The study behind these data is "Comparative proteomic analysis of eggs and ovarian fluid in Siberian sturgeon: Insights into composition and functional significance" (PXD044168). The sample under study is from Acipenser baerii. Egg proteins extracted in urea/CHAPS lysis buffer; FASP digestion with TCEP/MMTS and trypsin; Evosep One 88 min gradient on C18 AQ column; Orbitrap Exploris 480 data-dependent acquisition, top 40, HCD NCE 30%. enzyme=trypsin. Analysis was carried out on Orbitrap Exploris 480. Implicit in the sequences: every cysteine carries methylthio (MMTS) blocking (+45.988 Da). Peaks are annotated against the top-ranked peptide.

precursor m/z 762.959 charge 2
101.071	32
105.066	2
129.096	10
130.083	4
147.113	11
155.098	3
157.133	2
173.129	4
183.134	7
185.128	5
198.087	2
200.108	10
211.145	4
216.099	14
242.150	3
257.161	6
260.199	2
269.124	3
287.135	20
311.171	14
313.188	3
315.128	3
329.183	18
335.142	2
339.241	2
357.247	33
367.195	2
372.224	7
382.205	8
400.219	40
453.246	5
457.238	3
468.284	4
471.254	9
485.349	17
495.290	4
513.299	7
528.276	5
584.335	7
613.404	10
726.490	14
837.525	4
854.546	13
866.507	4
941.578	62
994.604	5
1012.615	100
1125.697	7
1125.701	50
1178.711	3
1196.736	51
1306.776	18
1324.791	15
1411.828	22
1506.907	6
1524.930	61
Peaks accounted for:
147.11	y1 +K
260.20	y2 +I
357.25	y3 +P
485.35	y4 +K
613.40	y5 +Q
726.49	y6 +L
854.55	y7 +Q
941.58	y8 +S
1012.62	y9 +A
1125.70	y10 +L
1196.74	y11 +A
1324.79	y12 +Q
1411.83	y13 +S
329.18	b3 +LSQ
400.22	b4 +A
513.30	b5 +L
584.34	b6 +A
339.24	y3-H2O
837.53	y7-NH3
994.60	y9-H2O
1306.78	y12-H2O
311.17	b3-H2O
382.21	b4-H2O
495.29	b5-H2O
173.13	a2
372.22	a4
157.13	internal AL-CO
185.13	internal AL
198.09	internal SQ-H2O
211.15	internal PI
216.10	internal SQ
242.15	internal QL
257.16	internal QK
269.12	internal SQA-H2O
287.14	internal SQA
313.19	internal QAL
457.24	internal SQLQ
101.07	Q immonium
Best match: LSQALASQLQKPIK
Confidence: very high, 99%
Other candidates: none close
Molecular formula: C68H121N19O20
Monoisotopic mass: 1523.9035 Da
Backbone bonds with an ion: 13 of 13
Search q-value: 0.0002
Order not shown by the fragments: none